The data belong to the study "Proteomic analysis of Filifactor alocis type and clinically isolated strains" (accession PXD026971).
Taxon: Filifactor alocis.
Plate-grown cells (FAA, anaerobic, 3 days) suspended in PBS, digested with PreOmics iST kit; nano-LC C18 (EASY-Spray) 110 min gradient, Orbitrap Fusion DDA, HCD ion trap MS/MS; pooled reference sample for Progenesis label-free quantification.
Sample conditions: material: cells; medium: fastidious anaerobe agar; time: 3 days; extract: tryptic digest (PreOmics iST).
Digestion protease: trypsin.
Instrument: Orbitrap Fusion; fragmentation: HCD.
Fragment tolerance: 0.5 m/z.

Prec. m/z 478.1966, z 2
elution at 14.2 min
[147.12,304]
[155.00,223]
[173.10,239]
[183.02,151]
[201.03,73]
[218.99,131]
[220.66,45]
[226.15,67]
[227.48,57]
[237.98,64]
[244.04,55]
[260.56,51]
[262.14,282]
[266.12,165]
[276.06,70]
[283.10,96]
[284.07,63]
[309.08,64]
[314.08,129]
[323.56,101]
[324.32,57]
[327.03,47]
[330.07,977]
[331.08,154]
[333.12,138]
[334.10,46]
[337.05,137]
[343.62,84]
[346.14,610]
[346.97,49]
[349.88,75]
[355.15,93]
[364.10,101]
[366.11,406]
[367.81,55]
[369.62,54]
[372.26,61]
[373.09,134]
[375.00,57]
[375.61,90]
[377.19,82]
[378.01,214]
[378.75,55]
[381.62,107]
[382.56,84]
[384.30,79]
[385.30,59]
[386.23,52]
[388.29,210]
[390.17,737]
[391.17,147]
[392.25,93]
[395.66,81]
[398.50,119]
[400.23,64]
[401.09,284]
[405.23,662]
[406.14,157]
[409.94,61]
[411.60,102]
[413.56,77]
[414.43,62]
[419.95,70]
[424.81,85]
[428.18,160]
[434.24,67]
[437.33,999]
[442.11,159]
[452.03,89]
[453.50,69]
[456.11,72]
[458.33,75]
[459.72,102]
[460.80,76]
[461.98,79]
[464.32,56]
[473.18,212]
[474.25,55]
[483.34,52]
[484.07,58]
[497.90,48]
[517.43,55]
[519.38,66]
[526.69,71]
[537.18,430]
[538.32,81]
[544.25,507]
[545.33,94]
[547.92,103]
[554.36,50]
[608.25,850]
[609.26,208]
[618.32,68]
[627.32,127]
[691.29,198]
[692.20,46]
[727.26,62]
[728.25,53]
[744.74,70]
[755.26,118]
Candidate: EAM[Oxidation]AM[Oxidation]GADK [high]
Molecular formula: C36H62N10O16S2 | Monoisotopic mass: 954.3787 Da | Share of listed intensity explained: 33% | Bonds covered: 7 of 8 | Source protein: Electron transfer flavoprotein small subunit (HMPREF0389_00743, D6GPX0) | Precursor neutral mass: 954.379 Da | Residues the ladder does not order: E1-A2
Peak labels:
147.12	y1
173.10	a2
183.02	b2-H2O
201.03	b2
262.14	y2
330.07	b3-H2O
333.12	y3
372.26	y4-H2O
390.17	y4
391.17	y4 iso1
401.09	b4-H2O
537.18	y5
538.32	y5 iso1
608.25	y6
609.26	y6 iso1
755.26	y7